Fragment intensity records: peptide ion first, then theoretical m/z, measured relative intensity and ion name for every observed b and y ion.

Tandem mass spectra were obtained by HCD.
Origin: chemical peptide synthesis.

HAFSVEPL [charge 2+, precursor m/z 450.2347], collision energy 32
132.102;15.00 = y1
209.103;28.00 = b2
229.155;100.00 = y2
356.172;12.00 = b3
443.204;9.00 = b4
542.272;9.00 = b5
671.315;18.01 = b6

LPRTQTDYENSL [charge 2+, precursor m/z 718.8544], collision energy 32
132.102;12.00 = y1
211.144;2.00 = b2
219.134;41.99 = y2
333.177;10.00 = y3
367.245;9.00 = b3
406.717;20.00 = b7++
462.219;2.00 = y4
468.293;4.00 = b4
488.248;7.00 = b8++
552.770;14.00 = b9++
596.352;18.01 = b5
609.791;13.00 = b10++
653.307;16.00 = b11++
697.399;14.00 = b6
812.426;100.00 = b7
975.489;48.00 = b8
1104.532;81.01 = b9
1218.575;33.01 = b10
1226.565;2.00 = y10
1305.607;5.00 = b11
1323.618;5.00 = y11

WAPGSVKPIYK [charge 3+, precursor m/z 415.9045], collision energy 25
147.113;8.00 = y1
258.124;12.00 = b2
260.660;4.00 = y4++
310.176;7.00 = y2
417.758;2.00 = y7++
446.269;7.00 = y8++
494.795;100.00 = y9++
520.313;16.00 = y4
530.313;38.99 = y10++
648.408;3.00 = y5
747.476;1.00 = y6
834.508;2.00 = y7
891.530;6.00 = y8

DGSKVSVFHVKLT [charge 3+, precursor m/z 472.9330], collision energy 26
120.066;100.00 = y1
299.190;83.33 = y5++
361.245;16.67 = y3
372.724;50.00 = y6++
460.313;66.67 = y4
465.774;16.67 = y8++
479.243;66.67 = b9++
515.308;50.00 = y9++
528.777;33.33 = b10++
574.283;33.33 = b6
579.356;33.33 = y10++
592.825;66.67 = b11++
597.372;66.67 = y5
649.367;100.00 = b12++
673.352;50.00 = b7
820.420;33.33 = b8

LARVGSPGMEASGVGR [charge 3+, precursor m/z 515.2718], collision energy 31
175.119;6.00 = y1
232.140;17.00 = y2
238.135;5.00 = y5++
331.209;8.00 = y3
341.230;2.00 = b3
369.716;10.00 = b8++
388.230;46.00 = y4
435.237;13.00 = b9++
475.262;93.99 = y5
480.732;9.00 = y10++
497.319;3.00 = b5
499.758;17.00 = b10++
535.277;4.00 = b11++
546.299;100.00 = y6
584.352;37.01 = b6
675.342;60.01 = y7
680.344;3.00 = y14++
715.862;4.00 = y15++
738.426;97.02 = b8
806.383;10.00 = y8
863.404;12.00 = y9
869.466;38.99 = b9
998.509;11.00 = b10

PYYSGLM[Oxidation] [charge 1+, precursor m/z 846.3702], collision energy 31
166.053;68.99 = y1
261.123;100.00 = b2
279.137;26.00 = y2
336.159;23.00 = y3
423.191;40.99 = y4
424.187;49.00 = b3
511.219;28.00 = b4
568.240;37.99 = b5
586.254;27.00 = y5
681.324;25.00 = b6
749.317;6.00 = y6

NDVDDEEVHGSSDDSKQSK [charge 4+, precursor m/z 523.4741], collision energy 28
230.077;28.00 = b2
234.145;2.00 = y2
289.169;22.00 = y5++
329.146;9.00 = b3
346.682;5.00 = y6++
362.203;2.00 = y3
392.514;4.00 = y11+++
425.537;4.00 = y12+++
447.712;1.00 = y8++
468.551;4.00 = y13+++
511.566;10.00 = y14+++
519.739;11.00 = y10++
549.908;21.00 = y15+++
577.330;4.00 = y5
588.250;100.00 = y16+++
621.273;21.00 = y17+++
637.802;9.00 = y12++
659.615;2.00 = y18+++
692.357;2.00 = y6
702.323;10.00 = y13++
766.845;13.00 = y14++
807.384;1.00 = y7
824.358;21.00 = y15++
881.872;35.01 = y16++
894.416;1.00 = y8
1038.470;4.00 = y10
1175.529;1.00 = y11

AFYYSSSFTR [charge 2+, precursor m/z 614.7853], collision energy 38
175.119;17.00 = y1
219.113;38.99 = b2
276.167;5.00 = y2
382.176;6.00 = b3
423.235;5.00 = y3
510.267;11.00 = y4
597.299;24.00 = y5
684.331;100.00 = y6
847.394;87.99 = y7
1010.458;60.01 = y8
1157.526;1.00 = y9

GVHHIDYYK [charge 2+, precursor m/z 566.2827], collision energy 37
147.113;100.00 = y1
157.097;6.00 = b2
272.653;1.00 = b5++
294.156;83.98 = b3
310.176;70.02 = y2
330.167;29.00 = b6++
411.698;7.00 = b7++
419.708;24.00 = y6++
431.215;48.00 = b4
473.239;40.99 = y3
488.238;34.01 = y7++
493.230;2.00 = b8++
537.772;1.00 = y8++
544.299;24.00 = b5
588.266;42.99 = y4
659.326;64.99 = b6
701.350;36.01 = y5
822.389;28.00 = b7
838.409;48.00 = y6
975.468;6.00 = y7
985.453;3.00 = b8